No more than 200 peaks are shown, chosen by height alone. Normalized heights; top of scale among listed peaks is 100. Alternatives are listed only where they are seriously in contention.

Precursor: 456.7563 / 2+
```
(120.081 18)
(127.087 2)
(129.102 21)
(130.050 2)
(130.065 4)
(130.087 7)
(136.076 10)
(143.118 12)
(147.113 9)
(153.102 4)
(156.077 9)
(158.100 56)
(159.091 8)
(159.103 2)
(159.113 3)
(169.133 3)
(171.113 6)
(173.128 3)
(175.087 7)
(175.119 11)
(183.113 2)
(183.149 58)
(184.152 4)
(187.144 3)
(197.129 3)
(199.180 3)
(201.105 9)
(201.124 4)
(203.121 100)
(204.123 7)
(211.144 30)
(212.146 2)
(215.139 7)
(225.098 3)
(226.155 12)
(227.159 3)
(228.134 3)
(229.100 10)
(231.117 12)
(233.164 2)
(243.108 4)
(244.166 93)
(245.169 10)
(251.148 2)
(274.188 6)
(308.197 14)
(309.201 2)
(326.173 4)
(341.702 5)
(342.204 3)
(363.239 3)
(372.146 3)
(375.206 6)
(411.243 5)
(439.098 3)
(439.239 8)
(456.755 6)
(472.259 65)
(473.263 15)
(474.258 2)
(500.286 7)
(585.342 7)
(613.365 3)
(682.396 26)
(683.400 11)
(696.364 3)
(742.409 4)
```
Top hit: MVPLPMPK [99%]
Precursor mass error: +0.9 ppm | Bond coverage: 6 of 7 | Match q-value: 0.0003 | Organism: Mus musculus | Measured neutral mass: 911.498 Da | Cleavage: one end was not made by the enzyme | Residues whose order the peaks leave open: M1-V2
Assigned peaks:
| m/z | ion |
|---|---|
| 129.102 | y1-H2O |
| 130.087 | y1-NH3 |
| 147.113 | y1 |
| 169.133 | internal VP-CO |
| 183.149 | internal PL-CO |
| 184.152 | internal PL-CO M+1 |
| 197.129 | internal VP |
| 201.105 | internal PM-CO |
| 203.121 | a2 |
| 204.123 | a2 M+1 |
| 211.144 | internal PL |
| 212.146 | internal PL M+1 |
| 226.155 | y2-H2O |
| 227.159 | y2-H2O M+1 |
| 229.100 | internal PM |
| 231.117 | b2 |
| 244.166 | y2 |
| 245.169 | y2 M+1 |
| 308.197 | internal PLP |
| 309.201 | internal PLP M+1 |
| 341.702 | y6++ |
| 342.204 | y6++ M+1 |
| 375.206 | y3 |
| 439.239 | internal PLPM |
| 456.755 | parent++ |
| 472.259 | y4 |
| 473.263 | y4 M+1 |
| 585.342 | y5 |
| 682.396 | y6 |
| 683.400 | y6 M+1 |

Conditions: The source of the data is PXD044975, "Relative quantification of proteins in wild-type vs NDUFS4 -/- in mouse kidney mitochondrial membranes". The sample originates from Mus musculus. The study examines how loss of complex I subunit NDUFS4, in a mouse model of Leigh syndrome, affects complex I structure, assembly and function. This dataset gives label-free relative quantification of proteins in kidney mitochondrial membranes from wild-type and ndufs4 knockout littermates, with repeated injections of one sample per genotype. Conditions of this sample: material: kidney mitochondrial membranes; genotype: wild type; health: healthy; time: age 4-5 weeks. Digestion of the proteins employed trypsin. Instrument: Q Exactive HF (fragmentation by HCD).